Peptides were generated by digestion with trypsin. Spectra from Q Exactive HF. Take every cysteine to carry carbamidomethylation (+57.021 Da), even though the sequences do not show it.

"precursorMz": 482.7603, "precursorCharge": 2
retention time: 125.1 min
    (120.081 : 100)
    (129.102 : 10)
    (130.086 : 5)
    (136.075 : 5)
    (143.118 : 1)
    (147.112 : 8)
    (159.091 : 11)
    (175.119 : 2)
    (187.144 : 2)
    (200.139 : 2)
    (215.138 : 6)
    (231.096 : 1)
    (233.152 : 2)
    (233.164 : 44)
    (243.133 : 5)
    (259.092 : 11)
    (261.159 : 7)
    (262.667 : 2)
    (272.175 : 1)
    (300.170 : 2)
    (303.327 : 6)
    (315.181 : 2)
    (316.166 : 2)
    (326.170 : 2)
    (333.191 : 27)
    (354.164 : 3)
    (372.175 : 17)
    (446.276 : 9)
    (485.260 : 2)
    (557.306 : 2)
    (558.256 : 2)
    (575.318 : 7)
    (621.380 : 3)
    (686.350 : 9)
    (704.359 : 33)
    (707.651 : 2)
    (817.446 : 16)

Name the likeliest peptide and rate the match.
FLEELWK, probability 0.99

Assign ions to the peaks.
  120.08 F immonium
  129.10 y1-H2O
  130.09 y1-NH3
  147.11 y1
  159.09 W immonium
  215.14 internal LE-CO
  231.10 internal EE-CO
  233.16 a2
  243.13 internal LE
  259.09 internal EE
  261.16 b2
  272.18 internal LW-CO
  300.17 internal LW
  315.18 y2-H2O
  316.17 y2-NH3
  333.19 y2
  354.16 internal LEE-H2O
  372.18 internal LEE
  446.28 y3
  485.26 internal LEEL
  557.31 y4-H2O
  558.26 internal EELW
  575.32 y4
  686.35 y5-H2O
  704.36 y5
  817.45 y6

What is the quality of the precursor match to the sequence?
The computed m/z is 482.7606; the error is therefore -0.5 ppm.